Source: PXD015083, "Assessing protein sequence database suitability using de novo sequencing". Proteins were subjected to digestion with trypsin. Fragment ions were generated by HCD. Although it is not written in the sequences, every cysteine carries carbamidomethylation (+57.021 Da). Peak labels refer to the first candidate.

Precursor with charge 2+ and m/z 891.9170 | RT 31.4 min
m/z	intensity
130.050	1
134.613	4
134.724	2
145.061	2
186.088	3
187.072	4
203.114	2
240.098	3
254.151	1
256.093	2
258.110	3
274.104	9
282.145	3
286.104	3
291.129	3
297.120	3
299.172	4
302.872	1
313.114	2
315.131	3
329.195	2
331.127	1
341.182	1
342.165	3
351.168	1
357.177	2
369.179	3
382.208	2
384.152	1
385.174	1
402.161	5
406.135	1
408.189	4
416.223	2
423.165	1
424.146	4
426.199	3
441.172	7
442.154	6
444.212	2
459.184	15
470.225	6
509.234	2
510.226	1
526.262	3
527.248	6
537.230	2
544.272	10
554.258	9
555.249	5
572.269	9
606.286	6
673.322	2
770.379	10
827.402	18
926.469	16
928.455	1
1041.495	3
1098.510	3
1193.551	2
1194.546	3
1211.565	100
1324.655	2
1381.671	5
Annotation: b2 145.061; internal-QG 186.088; internal-GE 187.072; internal-EQ-H2O 240.098; internal-VGP 254.151; b3-H2O 256.093; internal-EQ 258.110; b3 274.104; internal-P(+15.99)GD 286.104; internal-GEQ-H2O 297.120; internal-QGI 299.172; internal-GEQ 315.131; y3 329.195; internal-GIP(+15.99)G 341.182; internal-DVGP 369.179; b4-H2O 384.152; internal-P(+15.99)GDV 385.174; b4 402.161; y4 416.223; b5-H2O 441.172; b5-NH3 442.154; b5 459.184; a6 544.272; b6-H2O 554.258; b6 572.269; y13^2 606.286; y7 673.322; y8 770.379; y9 827.402; y10 926.469; y11 1041.495; y12 1098.510; y13-H2O 1193.551; y13-NH3 1194.546; y13 1211.565; y14 1324.655; y15 1381.671
Assignment: SGEQGIP(+15.99)GDVGPP(+15.99)GSSGPR [75%] or anything else [25%]